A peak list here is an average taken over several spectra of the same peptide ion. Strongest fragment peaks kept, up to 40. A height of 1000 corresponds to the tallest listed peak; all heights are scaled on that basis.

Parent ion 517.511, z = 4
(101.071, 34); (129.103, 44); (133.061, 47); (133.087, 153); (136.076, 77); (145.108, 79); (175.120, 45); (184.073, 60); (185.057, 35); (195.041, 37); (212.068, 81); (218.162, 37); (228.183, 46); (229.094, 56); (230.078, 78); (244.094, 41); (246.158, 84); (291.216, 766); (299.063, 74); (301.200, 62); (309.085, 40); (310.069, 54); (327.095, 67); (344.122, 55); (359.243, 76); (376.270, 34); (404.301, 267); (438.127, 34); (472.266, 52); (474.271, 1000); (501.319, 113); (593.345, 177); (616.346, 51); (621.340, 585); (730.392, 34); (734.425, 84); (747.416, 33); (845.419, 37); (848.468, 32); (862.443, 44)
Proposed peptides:
1) [iTRAQ4plex]-TLDFINNDQDNDNLK[iTRAQ4plex] - 0.99
Chemical formula: C82[13C]6H139N23[15N]2O32 | Share of listed intensity explained: 78% | Backbone bonds with an ion: 10 of 14 | From protein: Bifunctional glucose-6-phosphate 1-dehydrogenase/6-phosphogluconolactonase (GluPho, Q8IKU0) | Protein's organism: Plasmodium falciparum
Assigned peaks:
(101.071, 34) = Imm-Q; (129.103, 44) = unassigned; (133.061, 47) = unassigned; (133.087, 153) = unassigned; (136.076, 77) = unassigned; (145.108, 79) = tag ion; (175.120, 45) = unassigned; (184.073, 60) = unassigned; (185.057, 35) = unassigned; (195.041, 37) = unassigned; (212.068, 81) = unassigned; (218.162, 37) = a1; (228.183, 46) = unassigned; (229.094, 56) = int NN; (230.078, 78) = int ND; (244.094, 41) = int DQ; (246.158, 84) = b1; (291.216, 766) = y1; (299.063, 74) = unassigned; (301.200, 62) = unassigned; (309.085, 40) = unassigned; (310.069, 54) = unassigned; (327.095, 67) = unassigned; (344.122, 55) = int NND; (359.243, 76) = b2; (376.270, 34) = unassigned; (404.301, 267) = y2; (438.127, 34) = unassigned; (472.266, 52) = unassigned; (474.271, 1000) = b3; (501.319, 113) = y3-NH3; (593.345, 177) = a4; (616.346, 51) = y4-NH3; (621.340, 585) = b4; (730.392, 34) = y5-NH3; (734.425, 84) = b5; (747.416, 33) = y5; (845.419, 37) = y6-NH3; (848.468, 32) = b6; (862.443, 44) = y6

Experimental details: Derived from Plasmodium falciparum. Note that fragmentation was by HCD.